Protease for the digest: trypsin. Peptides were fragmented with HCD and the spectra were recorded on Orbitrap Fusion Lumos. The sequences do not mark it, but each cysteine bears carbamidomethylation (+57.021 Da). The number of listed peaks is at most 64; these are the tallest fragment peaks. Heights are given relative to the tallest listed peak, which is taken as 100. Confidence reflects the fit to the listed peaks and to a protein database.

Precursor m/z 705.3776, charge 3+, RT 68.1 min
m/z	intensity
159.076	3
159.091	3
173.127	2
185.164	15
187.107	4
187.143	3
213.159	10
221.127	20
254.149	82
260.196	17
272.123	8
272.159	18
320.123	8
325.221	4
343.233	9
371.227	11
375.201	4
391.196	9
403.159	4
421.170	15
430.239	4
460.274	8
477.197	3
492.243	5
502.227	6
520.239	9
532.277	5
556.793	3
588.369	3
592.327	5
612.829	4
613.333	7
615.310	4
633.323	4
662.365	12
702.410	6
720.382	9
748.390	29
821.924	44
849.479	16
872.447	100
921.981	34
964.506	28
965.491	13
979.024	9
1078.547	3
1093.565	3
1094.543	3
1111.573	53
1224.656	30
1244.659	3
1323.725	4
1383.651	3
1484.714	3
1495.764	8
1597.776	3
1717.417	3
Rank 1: GTLVTFGDVLFDFNKAELK, probability 99%
PTMs: none | Chemical formula: C99H152N22O29 | Calculated mass: 2113.1096 Da | Explained intensity: 79% | Measured neutral mass: 2113.111 Da | Residues the ladder does not order: G1-T2, G7-D8, A16-E17, L18-K19
Fragment ions:
  159.076 b2
  185.164 internal-LV-CO
  213.159 internal-LV
  254.149 b3-H2O
  260.196 y2
  272.123 internal-GDV
  272.159 b3
  320.123 internal-FGD
  343.233 a4
  371.227 b4
  421.170 internal-TFGD
  460.274 y4
  588.369 y5
  612.829 y10++
  662.365 y11++
  702.410 y6
  748.390 y13++
  821.924 y14++
  849.479 y7
  872.447 y15++
  921.981 y16++
  964.506 y8
  1093.565 y9-H2O
  1094.543 y9-NH3
  1111.573 y9
  1224.656 y10
  1323.725 y11
  1495.764 y13